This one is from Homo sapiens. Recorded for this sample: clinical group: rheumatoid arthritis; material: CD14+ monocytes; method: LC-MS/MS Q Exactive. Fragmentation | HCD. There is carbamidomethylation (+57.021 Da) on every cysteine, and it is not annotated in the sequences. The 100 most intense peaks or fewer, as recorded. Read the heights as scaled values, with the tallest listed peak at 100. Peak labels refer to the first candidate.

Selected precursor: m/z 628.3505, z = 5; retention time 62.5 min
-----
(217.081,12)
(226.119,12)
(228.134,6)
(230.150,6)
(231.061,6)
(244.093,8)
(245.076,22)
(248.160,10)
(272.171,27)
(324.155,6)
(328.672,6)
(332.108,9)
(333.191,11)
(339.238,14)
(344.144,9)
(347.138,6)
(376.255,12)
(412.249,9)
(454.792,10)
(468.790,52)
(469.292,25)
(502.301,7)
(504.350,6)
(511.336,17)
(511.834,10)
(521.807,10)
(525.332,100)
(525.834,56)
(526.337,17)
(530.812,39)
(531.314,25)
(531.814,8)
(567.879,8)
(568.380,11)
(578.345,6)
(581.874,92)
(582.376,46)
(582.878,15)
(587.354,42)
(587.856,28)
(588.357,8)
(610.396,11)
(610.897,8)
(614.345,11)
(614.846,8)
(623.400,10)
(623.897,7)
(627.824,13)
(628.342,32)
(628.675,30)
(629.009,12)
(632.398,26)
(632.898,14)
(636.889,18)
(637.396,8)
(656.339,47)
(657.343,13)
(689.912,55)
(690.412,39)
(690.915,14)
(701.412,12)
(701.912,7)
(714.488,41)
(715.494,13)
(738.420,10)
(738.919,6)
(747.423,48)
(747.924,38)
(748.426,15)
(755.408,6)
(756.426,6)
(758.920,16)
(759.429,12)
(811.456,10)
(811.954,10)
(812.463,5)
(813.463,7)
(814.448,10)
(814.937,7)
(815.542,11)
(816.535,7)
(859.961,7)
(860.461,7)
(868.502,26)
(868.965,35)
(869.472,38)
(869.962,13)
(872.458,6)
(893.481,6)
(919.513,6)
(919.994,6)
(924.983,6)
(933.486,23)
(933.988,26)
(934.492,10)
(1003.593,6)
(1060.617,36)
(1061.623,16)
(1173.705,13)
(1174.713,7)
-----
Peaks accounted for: 248.160 y2; 376.255 y3; 504.350 y4; 714.488 y6; 815.542 y7; 1003.593 y9; 502.301 y9++; 1060.617 y10; 530.812 y10++; 1173.705 y11; 587.354 y11++; 636.889 y12++; 701.412 y13++; 758.920 y14++; 412.249 b7++; 468.790 b8++; 525.332 b9++; 581.874 b10++; 632.398 b11++; 689.912 b12++; 747.423 b13++; 811.456 b14++; 868.965 b15++; 933.486 b16++; 230.150 y2-H2O; 521.807 y10-H2O++; 578.345 y11-H2O++; 738.420 b13-H2O++; 859.961 b15-H2O++; 217.081 int TD; 228.134 int LGG; 231.061 int DD; 244.093 int DQ; 245.076 int DE; 332.108 int TDD; 339.238 int PLK; 344.144 int DEV; 347.138 int GGMT; 568.380 int PLKKT; 469.292 b8++ iso1; 525.834 b9++ iso1; 526.337 b9++ iso2; 531.314 y10++ iso1; 531.814 y10++ iso2; 582.376 b10++ iso1; 582.878 b10++ iso2; 587.856 y11++ iso1; 588.357 y11++ iso2; 632.898 b11++ iso1; 637.396 y12++ iso1; 690.412 b12++ iso1; 690.915 b12++ iso2; 701.912 y13++ iso1; 715.494 y6 iso1; 738.919 b13-H2O++ iso1; 747.924 b13++ iso1; 748.426 b13++ iso2; 811.954 b14++ iso1; 812.463 b14++ iso2; 860.461 b15-H2O++ iso1; 869.472 b15++ iso1; 933.988 b16++ iso1; 934.492 b16++ iso2; 1061.623 y10 iso1; 1174.713 y11 iso1
Proposed sequence: TRRPNVVLLLTDDQDEVLGGMTPLKKTK
Confidence: very high
Other contenders: none close
Mods: none; Theoretical neutral mass: 3136.7278 Da; Mass error: -3.7 ppm; Matched intensity: 76%; Protein: N-acetylglucosamine-6-sulfatase (GNS, P15586); Species: Homo sapiens; Precursor neutral mass: 3136.716 Da